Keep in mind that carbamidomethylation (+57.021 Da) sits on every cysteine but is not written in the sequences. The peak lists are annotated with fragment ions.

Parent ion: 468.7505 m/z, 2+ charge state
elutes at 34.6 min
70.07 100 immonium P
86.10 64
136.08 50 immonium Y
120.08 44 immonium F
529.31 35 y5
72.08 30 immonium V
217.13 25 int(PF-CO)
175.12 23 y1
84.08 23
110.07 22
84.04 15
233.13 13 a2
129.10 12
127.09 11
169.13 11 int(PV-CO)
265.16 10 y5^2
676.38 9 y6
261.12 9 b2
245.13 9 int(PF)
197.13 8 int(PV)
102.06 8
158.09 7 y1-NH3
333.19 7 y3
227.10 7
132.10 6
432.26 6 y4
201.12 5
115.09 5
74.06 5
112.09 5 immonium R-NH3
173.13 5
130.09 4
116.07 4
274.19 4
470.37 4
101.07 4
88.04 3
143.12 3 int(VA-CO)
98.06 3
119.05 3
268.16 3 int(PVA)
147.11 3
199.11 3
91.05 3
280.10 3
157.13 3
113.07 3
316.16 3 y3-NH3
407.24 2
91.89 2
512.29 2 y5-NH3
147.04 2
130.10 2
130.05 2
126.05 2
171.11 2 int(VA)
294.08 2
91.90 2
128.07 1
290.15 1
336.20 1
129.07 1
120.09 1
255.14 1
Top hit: YPFPVASR, probability 0.98
PTMs: none
Calculated mass: 935.4865 Da
Error: -0.1 ppm
Bonds covered: 5 of 7
Protein match: Complement C2 (C2, A0A6I9IPG5)
Measured neutral mass: 935.486 Da

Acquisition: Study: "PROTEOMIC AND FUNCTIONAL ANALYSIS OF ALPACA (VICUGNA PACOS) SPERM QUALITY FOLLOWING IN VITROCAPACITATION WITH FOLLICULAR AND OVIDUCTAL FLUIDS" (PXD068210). The material is from Vicugna pacos. The study asks how follicular fluid and oviductal fluid from the peri-ovulatory female tract shape alpaca sperm capacitation. Pooled sperm were incubated in Fert-TALP alone or with 20% follicular or oviductal fluid, and sperm function and proteomes were compared. The fluids themselves were also profiled. The runs here are duplicate injections of pooled follicular fluid. Fluids centrifuged and filtered; 20 µg protein run into 10% SDS-PAGE, Coomassie stained, lane excised, reduced, alkylated, trypsin in-gel digested, Zip-Tip C18 desalted; nanoLC (EASY-nLC 1000) on Q Exactive, data-dependent MS/MS. Conditions of this sample: material: follicular fluid; time: preovulatory (7-9 mm follicles). The proteins had been digested by trypsin. The fragmentation method was HCD, and the measurements were made on Q Exactive.